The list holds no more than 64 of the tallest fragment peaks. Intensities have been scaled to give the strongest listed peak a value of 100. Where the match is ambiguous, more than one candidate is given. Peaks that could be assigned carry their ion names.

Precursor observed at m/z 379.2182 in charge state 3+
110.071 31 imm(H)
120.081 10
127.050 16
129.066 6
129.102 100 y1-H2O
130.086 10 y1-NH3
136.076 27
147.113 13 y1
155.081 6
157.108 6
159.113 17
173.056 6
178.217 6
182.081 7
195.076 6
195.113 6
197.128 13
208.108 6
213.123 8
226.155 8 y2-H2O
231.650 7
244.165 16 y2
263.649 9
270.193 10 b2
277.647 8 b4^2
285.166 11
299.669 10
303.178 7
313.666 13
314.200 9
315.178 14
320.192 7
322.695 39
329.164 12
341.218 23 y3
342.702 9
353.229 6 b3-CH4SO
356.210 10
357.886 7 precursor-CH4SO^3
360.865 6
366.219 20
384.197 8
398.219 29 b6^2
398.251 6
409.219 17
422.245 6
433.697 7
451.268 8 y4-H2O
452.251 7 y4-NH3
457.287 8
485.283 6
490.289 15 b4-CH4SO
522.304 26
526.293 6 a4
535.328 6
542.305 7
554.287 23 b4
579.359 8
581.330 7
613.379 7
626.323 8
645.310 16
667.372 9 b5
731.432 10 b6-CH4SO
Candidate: RLM[Oxidation]HIQPPK (0.99)
Formula: C50H86N16O12S | Calculated mass: 1134.6332 Da | Mass error: -0.4 ppm | Taxon: Homo sapiens | Residues the ladder does not order: R1-L2, M3-H4

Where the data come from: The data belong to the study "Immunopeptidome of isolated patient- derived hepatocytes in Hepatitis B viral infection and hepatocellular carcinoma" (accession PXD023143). Sample species: Homo sapiens. The sample: extract: HLA-I bound peptides (immunoprecipitation). No digest: the peptides were measured without adding a protease. Which instrument and fragmentation? Orbitrap Fusion Lumos and HCD.